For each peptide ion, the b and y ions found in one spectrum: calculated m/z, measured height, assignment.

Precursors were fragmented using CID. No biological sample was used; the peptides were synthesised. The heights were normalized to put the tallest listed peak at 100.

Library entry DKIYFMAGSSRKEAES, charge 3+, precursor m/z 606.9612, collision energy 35
1. 179.110 = 1 (b3^2)
2. 235.092 = 1 (y2)
3. 244.129 = 8 (b2)
4. 282.137 = 1 (y5^2)
5. 306.130 = 1 (y3)
6. 334.176 = 1 (b5^2)
7. 357.213 = 13 (b3)
8. 360.188 = 1 (y6^2)
9. 399.696 = 1 (b6^2)
10. 403.704 = 1 (y7^2)
11. 435.172 = 1 (y4)
12. 435.215 = 1 (b7^2)
13. 447.220 = 1 (y8^2)
14. 475.731 = 3 (y9^2)
15. 507.242 = 3 (b9^2)
16. 511.249 = 3 (y10^2)
17. 520.277 = 5 (b4)
18. 563.267 = 23 (y5)
19. 576.769 = 11 (y11^2)
20. 628.808 = 1 (b11^2)
21. 650.304 = 19 (y12^2)
22. 667.345 = 3 (b5)
23. 692.856 = 3 (b12^2)
24. 719.368 = 1 (y6)
25. 731.835 = 100 (y13^2)
26. 757.377 = 3 (b13^2)
27. 788.377 = 100 (y14^2)
28. 792.896 = 4 (b14^2)
29. 798.385 = 2 (b6)
30. 806.400 = 2 (y7)
31. 852.425 = 1 (y15^2)
32. 857.417 = 4 (b15^2)
33. 869.423 = 2 (b7)
34. 893.432 = 1 (y8)
35. 926.444 = 1 (b8)
36. 950.454 = 4 (y9)
37. 1013.476 = 1 (b9)
38. 1021.491 = 3 (y10)
39. 1100.508 = 1 (b10)
40. 1152.531 = 1 (y11)
41. 1299.600 = 1 (y12)
42. 1462.663 = 1 (y13)

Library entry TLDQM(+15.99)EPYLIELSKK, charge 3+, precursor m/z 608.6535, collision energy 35
1. 181.624 = 1 (y3^2)
2. 215.139 = 41 (b2)
3. 238.166 = 1 (y4^2)
4. 275.208 = 1 (y2)
5. 302.687 = 1 (y5^2)
6. 330.166 = 15 (b3)
7. 359.229 = 5 (y6^2)
8. 362.240 = 5 (y3)
9. 415.771 = 5 (y7^2)
10. 458.225 = 7 (b4)
11. 475.324 = 10 (y4)
12. 497.303 = 2 (y8^2)
13. 604.366 = 1 (y5)
14. 605.260 = 1 (b5)
15. 610.350 = 1 (y10^2)
16. 717.451 = 21 (y6)
17. 734.303 = 7 (b6)
18. 747.897 = 100 (y12^2)
19. 830.535 = 11 (y7)
20. 831.355 = 7 (b7)
21. 839.424 = 2 (b14^2)
22. 861.953 = 17 (y14^2)
23. 993.598 = 2 (y8)
24. 994.419 = 9 (b8)
25. 1090.651 = 12 (y9)
26. 1107.503 = 6 (b9)
27. 1219.693 = 2 (y10)
28. 1220.587 = 2 (b10)
29. 1349.629 = 1 (b11)
30. 1366.729 = 1 (y11)
31. 1462.713 = 1 (b12)
32. 1549.745 = 1 (b13)

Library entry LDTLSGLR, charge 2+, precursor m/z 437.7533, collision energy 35
1. 175.119 = 5 (y1)
2. 229.118 = 41 (b2)
3. 273.174 = 1 (y5^2)
4. 288.203 = 2 (y2)
5. 323.698 = 8 (y6^2)
6. 330.166 = 23 (b3)
7. 345.224 = 38 (y3)
8. 381.211 = 6 (y7^2)
9. 432.257 = 76 (y4)
10. 443.250 = 1 (b4)
11. 530.282 = 10 (b5)
12. 545.341 = 23 (y5)
13. 587.304 = 1 (b6)
14. 646.388 = 100 (y6)
15. 700.388 = 4 (b7)
16. 761.415 = 45 (y7)

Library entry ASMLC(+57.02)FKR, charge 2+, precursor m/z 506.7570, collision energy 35
1. 159.076 = 2 (b2)
2. 175.119 = 16 (y1)
3. 290.117 = 12 (b3)
4. 303.214 = 7 (y2)
5. 305.660 = 4 (y4^2)
6. 362.202 = 20 (y5^2)
7. 403.201 = 7 (b4)
8. 427.722 = 97 (y6^2)
9. 450.282 = 30 (y3)
10. 471.238 = 52 (y7^2)
11. 563.232 = 5 (b5)
12. 610.313 = 100 (y4)
13. 710.300 = 6 (b6)
14. 723.397 = 66 (y5)
15. 838.395 = 7 (b7)
16. 854.438 = 23 (y6)
17. 941.470 = 2 (y7)

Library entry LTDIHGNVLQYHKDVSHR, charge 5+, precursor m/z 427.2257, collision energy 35
1. 133.741 = 1 (y3^3)
2. 156.593 = 2 (y2^2)
3. 175.119 = 5 (y1)
4. 200.109 = 2 (y3^2)
5. 205.107 = 1 (y5^3)
6. 215.139 = 25 (b2)
7. 249.643 = 20 (y4^2)
8. 290.658 = 6 (b5^2)
9. 293.491 = 2 (y7^3)
10. 307.156 = 2 (y5^2)
11. 312.178 = 21 (y2)
12. 319.169 = 2 (b6^2)
13. 330.166 = 12 (b3)
14. 347.846 = 7 (y8^3)
15. 371.204 = 8 (y6^2)
16. 376.190 = 2 (b7^2)
17. 390.532 = 7 (y9^3)
18. 399.210 = 14 (y3)
19. 428.227 = 1 (y10^3)
20. 439.733 = 15 (y7^2)
21. 443.250 = 4 (b4)
22. 461.249 = 6 (y11^3)
23. 464.574 = 2 (b12^3)
24. 498.278 = 11 (y4)
25. 499.264 = 5 (y12^3)
26. 507.272 = 19 (b13^3)
27. 518.271 = 40 (y13^3)
28. 521.265 = 39 (y8^2)
29. 545.614 = 20 (b14^3)
30. 546.296 = 10 (b10^2)
31. 578.637 = 2 (b15^3)
32. 580.309 = 1 (b5)
33. 585.294 = 100 (y9^2)
34. 601.652 = 26 (y15^3)
35. 607.648 = 1 (b16^3)
36. 613.305 = 5 (y5)
37. 627.828 = 1 (b11^2)
38. 637.330 = 5 (b6)
39. 639.994 = 8 (y16^3)
40. 641.836 = 32 (y10^2)
41. 653.334 = 2 (b17^3)
42. 673.677 = 1 (y17^3)
43. 691.370 = 3 (y11^2)
44. 741.400 = 2 (y6)
45. 748.392 = 7 (y12^2)
46. 751.373 = 1 (b7)
47. 776.903 = 2 (y13^2)
48. 845.432 = 1 (y14^2)
49. 850.442 = 2 (b8)
50. 867.452 = 1 (b15^2)
51. 878.459 = 1 (y7)
52. 963.526 = 1 (b9)
53. 979.498 = 1 (b17^2)
54. 1041.522 = 1 (y8)

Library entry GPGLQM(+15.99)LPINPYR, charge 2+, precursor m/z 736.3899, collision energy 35
1. 212.103 = 1 (b3)
2. 325.187 = 5 (b4)
3. 338.182 = 2 (y2)
4. 380.211 = 2 (y6^2)
5. 435.235 = 36 (y3)
6. 453.246 = 13 (b5)
7. 510.271 = 1 (y8^2)
8. 549.278 = 18 (y4)
9. 574.300 = 5 (y9^2)
10. 600.281 = 6 (b6)
11. 630.842 = 6 (y10^2)
12. 659.353 = 7 (y11^2)
13. 662.362 = 11 (y5)
14. 713.365 = 41 (b7)
15. 759.415 = 100 (y6)
16. 810.418 = 5 (b8)
17. 872.499 = 30 (y7)
18. 923.502 = 14 (b9)
19. 1019.534 = 32 (y8)
20. 1037.545 = 15 (b10)
21. 1134.598 = 2 (b11)
22. 1147.593 = 21 (y9)
23. 1260.677 = 1 (y10)
24. 1297.661 = 8 (b12)
25. 1317.698 = 3 (y11)